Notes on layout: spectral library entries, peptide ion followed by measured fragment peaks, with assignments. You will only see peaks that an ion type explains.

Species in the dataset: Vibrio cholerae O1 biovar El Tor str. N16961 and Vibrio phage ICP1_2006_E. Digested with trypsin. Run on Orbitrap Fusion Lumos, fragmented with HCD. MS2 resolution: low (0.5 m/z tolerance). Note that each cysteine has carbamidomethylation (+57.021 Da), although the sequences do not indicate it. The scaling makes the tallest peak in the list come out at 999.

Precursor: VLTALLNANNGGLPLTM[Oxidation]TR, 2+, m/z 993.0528
175.1:360 (y1)
185.2:831 (a2)
213.1:653 (b2)
276.1:293 (y2)
286.1:991 (a3)
296.1:999 (b3-H2O)
314.1:612 (b3)
367.1:750 (b4-H2O)
368.1:264 (b4-H2O M+1)
385.1:568 (b4)
470.1:205 (a5)
480.2:306 (b5-H2O)
498.2:287 (b5)
524.2:237 (y4)
734.3:836 (y6)
893.3:337 (b9-NH3)
961.4:262 (y9)
ID confidence: 99%

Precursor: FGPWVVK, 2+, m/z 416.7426
130.1:461 (y1-NH3)
147.1:554 (y1)
159.1:489 (Imm-W)
177.1:362 (a2)
205.1:152 (b2)
246.1:458 (y2)
284.1:999 (b3-H2O)
345.2:284 (y3)
531.3:241 (y4)
685.3:103 (y6)
ID confidence: 99%

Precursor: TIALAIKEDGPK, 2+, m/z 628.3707
129.1:146 (y1-H2O)
187.0:999 (a2)
215.1:421 (b2)
226.1:28 (y2-H2O)
244.1:70 (y2)
268.1:54 (b3-H2O)
286.1:250 (b3)
301.1:254 (y3)
371.1:23 (a4)
393.8:27 (y7^2)
399.2:56 (b4)
416.1:156 (y4)
429.2:34 (y8^2)
452.1:34 (b5-H2O)
527.1:65 (y5-H2O)
545.2:196 (y5)
546.1:27 (y5 M+1)
655.3:49 (y6-H2O)
673.2:276 (y6)
674.2:42 (y6 M+1)
786.3:151 (y7)
787.2:33 (y7 M+1)
839.3:37 (y8-H2O)
857.3:265 (y8)
858.4:66 (y8 M+1)
970.4:99 (y9)
971.4:29 (y9 M+1)
1023.5:36 (y10-H2O)
1041.4:216 (y10)
1042.4:59 (y10 M+1)
ID confidence: 99%

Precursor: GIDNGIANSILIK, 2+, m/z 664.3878
129.1:109 (y1-H2O)
143.1:999 (a2)
147.0:217 (y1)
171.1:227 (b2)
242.2:69 (y2-H2O)
260.1:100 (y2)
286.1:98 (b3)
373.2:219 (y3)
383.1:120 (b4-NH3)
440.1:132 (b5-NH3)
573.3:61 (y5)
687.2:69 (y6)
758.3:287 (y7)
871.5:65 (y8)
928.4:77 (y9)
ID confidence: 99%